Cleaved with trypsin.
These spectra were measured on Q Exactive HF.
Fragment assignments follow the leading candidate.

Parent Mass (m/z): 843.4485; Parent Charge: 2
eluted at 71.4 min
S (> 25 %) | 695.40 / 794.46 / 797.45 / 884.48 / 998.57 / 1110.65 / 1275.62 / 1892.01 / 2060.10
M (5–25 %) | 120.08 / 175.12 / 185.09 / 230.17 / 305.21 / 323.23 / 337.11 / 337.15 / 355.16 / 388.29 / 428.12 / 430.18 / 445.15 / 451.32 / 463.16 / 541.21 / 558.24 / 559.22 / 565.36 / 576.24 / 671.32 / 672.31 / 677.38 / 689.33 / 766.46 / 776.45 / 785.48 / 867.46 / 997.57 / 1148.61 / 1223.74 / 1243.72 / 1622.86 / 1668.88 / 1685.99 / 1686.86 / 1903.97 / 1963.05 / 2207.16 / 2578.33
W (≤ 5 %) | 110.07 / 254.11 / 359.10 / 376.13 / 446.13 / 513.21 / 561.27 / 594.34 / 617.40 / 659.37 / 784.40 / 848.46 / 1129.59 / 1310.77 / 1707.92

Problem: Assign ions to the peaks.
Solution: y1 (451.32), y2 (565.36), y4 (797.45), y5 (884.48), y6 (997.57), y7 (1110.65), y8 (1223.74), y9 (1310.77), b3 (376.13), b4 (463.16), b5 (576.24), b6 (689.33), y5-NH3 (867.46), b3-NH3 (359.10), b4-H2O (445.15), b4-NH3 (446.13), b5-H2O (558.24), b5-NH3 (559.22), b6-H2O (671.32), b6-NH3 (672.31), b7-H2O (784.40), tag ion (305.21), y6 13C (998.57)

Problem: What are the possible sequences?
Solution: QSC(cam)SILISTMNK(tmtpro) - 99%

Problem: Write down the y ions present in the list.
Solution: y1, y2, y4, y5, y6, y7, y8 and y9.

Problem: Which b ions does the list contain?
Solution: b3, b4, b5 and b6.

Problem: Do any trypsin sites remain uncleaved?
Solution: Zero missed sites.